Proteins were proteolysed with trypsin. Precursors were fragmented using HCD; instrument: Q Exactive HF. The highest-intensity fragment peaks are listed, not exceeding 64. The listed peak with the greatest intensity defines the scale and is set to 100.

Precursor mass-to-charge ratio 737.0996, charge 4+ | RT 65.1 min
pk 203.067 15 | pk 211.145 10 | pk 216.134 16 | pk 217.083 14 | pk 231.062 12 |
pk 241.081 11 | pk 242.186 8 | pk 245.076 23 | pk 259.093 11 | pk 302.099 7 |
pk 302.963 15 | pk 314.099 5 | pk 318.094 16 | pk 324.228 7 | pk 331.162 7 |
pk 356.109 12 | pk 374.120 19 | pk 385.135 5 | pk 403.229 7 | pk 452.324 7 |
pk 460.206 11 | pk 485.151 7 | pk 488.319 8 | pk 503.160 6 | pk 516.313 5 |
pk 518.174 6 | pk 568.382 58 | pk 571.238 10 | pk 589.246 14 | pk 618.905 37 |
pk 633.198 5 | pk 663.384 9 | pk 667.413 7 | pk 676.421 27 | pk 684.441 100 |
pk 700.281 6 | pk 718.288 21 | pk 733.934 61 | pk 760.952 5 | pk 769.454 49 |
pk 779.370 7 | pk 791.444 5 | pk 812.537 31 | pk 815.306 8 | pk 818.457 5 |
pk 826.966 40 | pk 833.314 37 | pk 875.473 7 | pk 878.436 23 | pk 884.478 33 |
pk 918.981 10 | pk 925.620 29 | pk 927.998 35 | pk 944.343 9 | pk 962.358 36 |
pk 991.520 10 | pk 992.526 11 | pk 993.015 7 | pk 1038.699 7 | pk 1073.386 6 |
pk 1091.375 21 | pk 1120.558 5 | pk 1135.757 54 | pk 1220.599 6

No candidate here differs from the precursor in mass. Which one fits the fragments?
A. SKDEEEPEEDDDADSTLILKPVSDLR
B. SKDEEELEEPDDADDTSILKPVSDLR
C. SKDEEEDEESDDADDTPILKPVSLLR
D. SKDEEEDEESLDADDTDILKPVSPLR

C - SKDEEEDEESDDADDTPILKPVSLLR. Matched b and y ions: 6 for A, 6 for B, 22 for C and 10 for D.

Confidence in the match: 99%
Interpreted peaks:
684.441,y6
733.934,y13^2+
568.382,y10^2+
1135.757,y10
769.454,y14^2+
826.966,y15^2+
618.905,y11^2+
833.314,b7
962.358,b8
927.998,y17^2+
884.478,y16^2+
812.537,y7
925.620,y8
676.421,y12^2+
245.076,int. DE
718.288,b6
374.120,int. DEE
318.094,int. SDD
216.134,b2
203.067,int. SD
589.246,b5
217.083,int. ES
231.062,int. DD
356.109,int. DEE-H2O
259.093,int. EE
241.081,int. EE-H2O
992.526,y18^2+
460.206,b4
571.238,b5-H2O
211.145,int. PI
918.981,y17-H2O^2+
944.343,b8-H2O
815.306,b7-H2O
242.186,int. LK
488.319,y4
324.228,int. PIL
452.324,int. PILK
331.162,b3
302.099,int. DDA
667.413,y6-NH3
1038.699,y9
875.473,y16-H2O^2+
700.281,b6-H2O
1073.386,b9-H2O
503.160,int. DEEE
818.457,y15-NH3^2+
Apparently also in the isolation window: LGEHNIDVLEGNEQFINAAK [z=3] - y4 403.229, y5 516.313, y6 663.384, b7 779.370, y7 791.444, b8 878.436, b9 991.520, b10 1120.558, y11 1220.599